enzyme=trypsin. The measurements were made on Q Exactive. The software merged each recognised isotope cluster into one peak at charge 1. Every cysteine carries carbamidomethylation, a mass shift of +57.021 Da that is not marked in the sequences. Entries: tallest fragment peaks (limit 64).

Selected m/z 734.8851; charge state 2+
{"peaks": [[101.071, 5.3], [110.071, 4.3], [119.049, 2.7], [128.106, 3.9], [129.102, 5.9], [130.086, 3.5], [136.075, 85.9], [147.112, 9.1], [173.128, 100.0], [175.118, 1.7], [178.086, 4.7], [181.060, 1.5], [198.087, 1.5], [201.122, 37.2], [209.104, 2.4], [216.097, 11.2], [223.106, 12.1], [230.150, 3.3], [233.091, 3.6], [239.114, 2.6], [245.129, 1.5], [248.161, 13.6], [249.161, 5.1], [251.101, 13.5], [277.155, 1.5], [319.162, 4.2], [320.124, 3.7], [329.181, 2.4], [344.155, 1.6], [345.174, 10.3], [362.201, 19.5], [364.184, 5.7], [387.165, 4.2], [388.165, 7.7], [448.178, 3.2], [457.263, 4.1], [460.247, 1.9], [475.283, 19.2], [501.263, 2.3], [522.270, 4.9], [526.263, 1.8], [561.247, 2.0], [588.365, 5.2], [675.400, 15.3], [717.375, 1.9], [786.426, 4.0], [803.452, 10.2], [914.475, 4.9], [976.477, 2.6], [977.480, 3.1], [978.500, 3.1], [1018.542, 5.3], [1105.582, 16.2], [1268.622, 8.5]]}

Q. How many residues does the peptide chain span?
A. Residue count: 13.

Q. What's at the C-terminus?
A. It is lysine (K).

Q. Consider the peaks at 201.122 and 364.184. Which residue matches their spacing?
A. The residue matching the gap of 163.062 is tyrosine (Y), residue mass 163.063.

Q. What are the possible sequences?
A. SIYSSQQSILNTK
Probability correct: 0.99

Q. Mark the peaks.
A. [(147.11, "y1"), (248.16, "y2"), (362.20, "y3"), (475.28, "y4"), (588.37, "y5"), (675.40, "y6"), (803.45, "y7"), (1018.54, "y9"), (1105.58, "y10"), (1268.62, "y11"), (201.12, "b2"), (364.18, "b3"), (129.10, "y1-H2O"), (130.09, "y1-NH3"), (230.15, "y2-H2O"), (345.17, "y3-NH3"), (786.43, "y7-NH3"), (914.48, "y8-NH3"), (457.26, "y8-H2O^2"), (501.26, "y9-NH3^2"), (976.48, "b9-H2O"), (173.13, "a2"), (198.09, "internal SQ-H2O"), (216.10, "internal SQ"), (223.11, "internal YS-CO"), (233.09, "internal YS-H2O"), (251.10, "internal YS"), (277.16, "internal IY"), (329.18, "internal QSI"), (344.16, "internal SQQ"), (101.07, "Imm-Q"), (136.08, "Imm-Y"), (977.48, "b9-H2O iso1")]

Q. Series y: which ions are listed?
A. y1, y2, y3, y4, y5, y6, y7, y9, y10 and y11.